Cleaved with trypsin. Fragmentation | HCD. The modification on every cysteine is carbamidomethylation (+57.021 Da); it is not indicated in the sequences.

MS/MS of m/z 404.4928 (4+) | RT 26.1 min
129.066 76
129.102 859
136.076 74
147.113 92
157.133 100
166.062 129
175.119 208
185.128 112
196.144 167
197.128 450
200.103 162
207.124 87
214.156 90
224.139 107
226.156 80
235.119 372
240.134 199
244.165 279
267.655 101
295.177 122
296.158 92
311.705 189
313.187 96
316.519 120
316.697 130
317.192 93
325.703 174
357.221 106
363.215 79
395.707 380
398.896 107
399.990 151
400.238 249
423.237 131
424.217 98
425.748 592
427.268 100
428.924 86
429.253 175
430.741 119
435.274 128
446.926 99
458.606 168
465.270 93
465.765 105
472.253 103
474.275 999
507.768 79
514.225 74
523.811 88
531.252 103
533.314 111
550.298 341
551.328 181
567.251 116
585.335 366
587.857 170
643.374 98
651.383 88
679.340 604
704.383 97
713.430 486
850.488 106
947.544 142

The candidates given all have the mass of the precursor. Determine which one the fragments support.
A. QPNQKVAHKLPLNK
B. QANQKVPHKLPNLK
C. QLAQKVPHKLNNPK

Pick C, QLAQKVPHKLNNPK.

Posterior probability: 99%
Peak labels:
- y8^2, 474.28
- y1-H2O, 129.10
- y7^2, 425.75
- y6, 713.43
- internal-VP, 197.13
- internal-PH, 235.12
- y5, 585.34
- y2, 244.17
- p-NH3^4, 400.24
- b5-H2O, 551.33
- b6-H2O^2, 325.70
- y10^2, 587.86
- y12^3, 458.61
- internal-AQ, 200.10
- p-H2O^4, 399.99
- y8, 947.54
- b4-H2O, 423.24
- b3-H2O, 295.18
- y8^3, 316.52
- internal-LA, 185.13
- b2-H2O, 224.14
- y7, 850.49
- y6^2, 357.22
- y8-NH3^2, 465.77
- y4, 472.25
- internal-AQKV, 427.27
- internal-LA-CO, 157.13
- b4-NH3, 424.22
- y11-NH3^2, 643.37
- internal-PHKLNN, 704.38
- b3, 313.19
- b3-NH3, 296.16
- y1, 147.11
- a2, 214.16
- y9^2, 523.81
- b6-NH3, 651.38
- internal-PH-CO, 207.12
- y2-H2O, 226.16
- internal-PHK, 363.22